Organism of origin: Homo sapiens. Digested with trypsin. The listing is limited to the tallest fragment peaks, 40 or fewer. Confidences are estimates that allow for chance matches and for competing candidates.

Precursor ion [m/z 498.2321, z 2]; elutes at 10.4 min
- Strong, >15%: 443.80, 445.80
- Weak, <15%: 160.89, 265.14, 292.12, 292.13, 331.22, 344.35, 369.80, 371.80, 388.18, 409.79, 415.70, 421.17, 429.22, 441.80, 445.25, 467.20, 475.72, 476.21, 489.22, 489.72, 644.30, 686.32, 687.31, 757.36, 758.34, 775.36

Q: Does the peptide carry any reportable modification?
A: Yes, specifically carbamidomethylation on the N-terminus.

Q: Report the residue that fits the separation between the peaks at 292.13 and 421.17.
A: With a residue mass of 129.04, glutamate (E) matches the gap of 129.04.

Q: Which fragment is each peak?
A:
331.22: y(2) +RR
775.36: y(6)
388.18: y(6)++
292.13: b(2) +(cam)-YA
421.17: b(3) +E
429.22: y(3)-NH3
686.32: y(5)-H2O
687.31: y(5)-NH3
757.36: y(6)-H2O
758.34: y(6)-NH3
489.22: precursor-H2O++
489.72: precursor-NH3++

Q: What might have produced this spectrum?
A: {"(cam)-YAEEDRR": "85%", "other": "15%"}

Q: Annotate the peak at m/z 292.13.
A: The signal at m/z 292.13 corresponds to b(2), namely the first 2 residues (YA), charge 1+.

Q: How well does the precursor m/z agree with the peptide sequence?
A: theoretical_mz=498.2307; error=+2.8 ppm.

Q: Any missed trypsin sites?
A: 1, namely after R6.